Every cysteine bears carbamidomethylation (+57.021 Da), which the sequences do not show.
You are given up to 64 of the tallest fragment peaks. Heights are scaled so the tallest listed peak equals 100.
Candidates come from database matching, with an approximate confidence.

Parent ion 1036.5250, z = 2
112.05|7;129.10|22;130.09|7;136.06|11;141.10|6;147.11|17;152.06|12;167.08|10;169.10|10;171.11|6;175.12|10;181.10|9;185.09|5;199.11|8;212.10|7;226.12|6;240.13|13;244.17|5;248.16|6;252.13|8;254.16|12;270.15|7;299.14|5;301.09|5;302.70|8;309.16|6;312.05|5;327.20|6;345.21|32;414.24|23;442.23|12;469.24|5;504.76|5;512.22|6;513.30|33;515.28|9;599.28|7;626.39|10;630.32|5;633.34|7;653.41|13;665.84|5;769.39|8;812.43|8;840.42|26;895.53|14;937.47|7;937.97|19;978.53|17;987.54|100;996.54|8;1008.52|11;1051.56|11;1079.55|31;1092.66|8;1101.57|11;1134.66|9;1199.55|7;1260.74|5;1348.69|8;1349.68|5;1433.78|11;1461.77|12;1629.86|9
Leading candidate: RPSEEVAAPAAPTAIVS[Phospho]PTK (confidence 99%)
PTMs: phosphorylation on S17 | Error: +0.2 ppm | Matched intensity: 72% | Protein: Sister chromatid cohesion protein (NCU05250, Q7S893) | Protein positions: 304-323 | Organism: Neurospora crassa | Precursor neutral mass: 2071.035 Da
What each peak is:
129.10,y1-H2O
130.09,y1-NH3
141.10,internal AP-CO
147.11,y1
167.08,internal PS-H2O
169.10,internal AP
171.11,internal VA
181.10,internal PT-H2O
185.09,internal PS
199.11,internal PT
240.13,internal AAP
248.16,y2
252.13,internal APT-H2O
254.16,b2
270.15,internal APT
327.20,y3-H2O
345.21,y3
414.24,y4-H3PO4
504.76,b10++
512.22,y4
513.30,y5-H3PO4
599.28,b5
626.39,y6-H3PO4
630.32,b13-H2O++
665.84,b14-H2O++
769.39,b7
812.43,a8
840.42,b8
895.53,y9-H3PO4
937.47,b9
987.54,precursor-H3PO4++
1008.52,b10
1051.56,a11
1079.55,b11
1134.66,y12-H3PO4
1348.69,b14
1433.78,a15
1461.77,b15
1629.86,b17-H3PO4

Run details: The sample analysed here came from Neurospora crassa. The sample: strain: FGSC 2489; genotype: wild type; medium: Vogel's salts, pre-grown on 2% sucrose; treatment: D-xylose; dose: 2 mM; time: 2 minute; extract: IMAC phosphopeptide enrichment. Digest: trypsin. The data come from Q Exactive.